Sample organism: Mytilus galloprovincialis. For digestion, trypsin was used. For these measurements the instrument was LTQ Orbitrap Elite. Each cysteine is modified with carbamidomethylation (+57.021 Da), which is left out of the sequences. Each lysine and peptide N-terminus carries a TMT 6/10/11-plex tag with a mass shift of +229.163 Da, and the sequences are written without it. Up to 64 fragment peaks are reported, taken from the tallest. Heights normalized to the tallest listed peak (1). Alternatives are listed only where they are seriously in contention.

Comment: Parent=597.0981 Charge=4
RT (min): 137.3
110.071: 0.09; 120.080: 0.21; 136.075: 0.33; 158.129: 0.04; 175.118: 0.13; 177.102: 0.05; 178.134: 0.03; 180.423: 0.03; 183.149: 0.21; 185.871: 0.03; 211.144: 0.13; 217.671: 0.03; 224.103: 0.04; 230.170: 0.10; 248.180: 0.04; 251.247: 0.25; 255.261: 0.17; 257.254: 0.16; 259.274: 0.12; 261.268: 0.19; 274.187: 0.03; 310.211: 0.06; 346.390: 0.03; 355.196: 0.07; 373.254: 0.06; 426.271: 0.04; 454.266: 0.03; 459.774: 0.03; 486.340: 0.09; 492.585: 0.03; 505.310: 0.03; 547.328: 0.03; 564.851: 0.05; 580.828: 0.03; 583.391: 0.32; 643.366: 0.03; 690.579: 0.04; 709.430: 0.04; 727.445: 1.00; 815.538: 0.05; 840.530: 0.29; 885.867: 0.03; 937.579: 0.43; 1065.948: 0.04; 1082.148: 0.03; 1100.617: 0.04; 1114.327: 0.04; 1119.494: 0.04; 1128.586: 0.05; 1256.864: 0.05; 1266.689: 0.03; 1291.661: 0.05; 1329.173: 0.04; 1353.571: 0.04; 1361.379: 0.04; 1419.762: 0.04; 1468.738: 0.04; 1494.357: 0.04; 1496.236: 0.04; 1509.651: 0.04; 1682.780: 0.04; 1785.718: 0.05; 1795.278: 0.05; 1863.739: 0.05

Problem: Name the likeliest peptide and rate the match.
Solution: DKLHGFEYPIGSPLVVR - 0.99

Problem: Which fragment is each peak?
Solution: {"y1": 175.118, "y2": 274.187, "y3": 373.254, "y4": 486.340, "y5": 583.391, "y7": 727.445, "y8": 840.530, "y9": 937.579, "b3": 815.538, "b5++": 505.310, "b7++": 643.366, "y7-H2O": 709.430, "int PI-CO": 183.149, "int PI": 211.144, "int PLV": 310.211, "int PIGS": 355.196, "imm(H)": 110.071, "imm(F)": 120.080, "imm(Y)": 136.075, "intact tag": 230.170}